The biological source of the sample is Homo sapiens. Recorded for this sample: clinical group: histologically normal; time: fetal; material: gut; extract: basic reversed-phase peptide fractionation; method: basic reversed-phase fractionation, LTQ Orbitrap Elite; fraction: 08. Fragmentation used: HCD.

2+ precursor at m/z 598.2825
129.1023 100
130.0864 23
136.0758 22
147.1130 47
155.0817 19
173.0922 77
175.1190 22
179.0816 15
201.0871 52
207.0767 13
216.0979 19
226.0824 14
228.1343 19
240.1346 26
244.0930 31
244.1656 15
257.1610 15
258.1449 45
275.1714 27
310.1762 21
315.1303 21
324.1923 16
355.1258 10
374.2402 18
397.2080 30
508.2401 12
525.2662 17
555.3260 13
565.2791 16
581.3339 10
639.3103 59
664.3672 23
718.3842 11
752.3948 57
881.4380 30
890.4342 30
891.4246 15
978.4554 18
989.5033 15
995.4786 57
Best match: AENELNQSYK (confident, 99%)
PTMs: none; Molecular formula: C50H78N14O20; Cleavages seen: 8 of 9; Protein match: Importin-8 (IPO8, O15397); Position in protein: 22-31; Measured neutral mass: 1194.550 Da
Fragment assignments: 129.1023 y1-H2O, 173.0922 a2, 639.3103 y5, 995.4786 y8, 752.3948 y6, 201.0871 b2, 147.1130 y1, 244.0930 int(EN), 397.2080 y3, 881.4380 y7, 130.0864 y1-NH3, 136.0758 imm. Y, 315.1303 b3, 310.1762 y2, 216.0979 int(QS), 228.1343 int(LN), 978.4554 y8-NH3, 525.2662 y4, 226.0824 int(EN-H2O), 508.2401 y4-NH3